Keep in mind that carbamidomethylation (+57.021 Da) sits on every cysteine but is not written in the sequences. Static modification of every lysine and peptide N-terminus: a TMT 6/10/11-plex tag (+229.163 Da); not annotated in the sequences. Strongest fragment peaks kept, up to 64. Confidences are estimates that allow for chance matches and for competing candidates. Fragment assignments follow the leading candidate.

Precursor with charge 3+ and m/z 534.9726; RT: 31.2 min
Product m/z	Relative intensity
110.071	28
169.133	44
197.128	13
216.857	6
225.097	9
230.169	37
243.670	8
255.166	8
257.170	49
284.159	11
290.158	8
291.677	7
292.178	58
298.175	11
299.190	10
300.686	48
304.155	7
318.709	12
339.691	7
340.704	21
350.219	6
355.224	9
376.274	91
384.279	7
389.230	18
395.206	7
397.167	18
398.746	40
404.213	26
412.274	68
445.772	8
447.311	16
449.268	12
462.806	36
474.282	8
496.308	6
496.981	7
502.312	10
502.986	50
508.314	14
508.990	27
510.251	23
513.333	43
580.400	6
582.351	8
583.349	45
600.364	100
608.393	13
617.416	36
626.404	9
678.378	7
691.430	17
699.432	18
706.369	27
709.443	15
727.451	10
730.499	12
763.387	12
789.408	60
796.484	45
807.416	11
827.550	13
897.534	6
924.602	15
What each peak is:
- imm(H), 110.071
- int PV-CO, 169.133
- int PV, 197.128
- int SH, 225.097
- tag ion, 230.169
- y2 2+, 257.170
- int PVS, 284.159
- y3-H2O 2+, 291.677
- int PVT, 298.175
- y3 2+, 300.686
- y4 2+, 350.219
- y1, 376.274
- b1, 397.167
- y5 2+, 398.746
- b2-H3PO4, 412.274
- y6 2+, 449.268
- y2-NH3, 496.308
- precursor-H3PO4 3+, 502.312
- b2, 510.251
- y2, 513.333
- y3-H2O, 582.351
- y3, 600.364
- b4-H3PO4, 608.393
- a4, 678.378
- y4, 699.432
- b4, 706.369
- b5-H3PO4, 709.443
- b5-H2O, 789.408
- y5, 796.484
- b5, 807.416
- y6, 897.534
Peptide: S[+79.9663]LPVTPVSHK [99%]
Modified residues: phosphorylation on S1 | Precursor mass error: +0.7 ppm | Source protein: AMP deaminase (ampd2a, A0A8M1REB8) | Species: Danio rerio | Observed mass: 1601.896 Da | Order not fixed by the main ion series: P3-V4

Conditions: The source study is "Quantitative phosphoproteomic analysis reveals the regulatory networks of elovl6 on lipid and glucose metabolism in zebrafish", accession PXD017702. organism=Danio rerio. Digested with trypsin. Instrument used: Q Exactive Plus. Fragmentation used: HCD.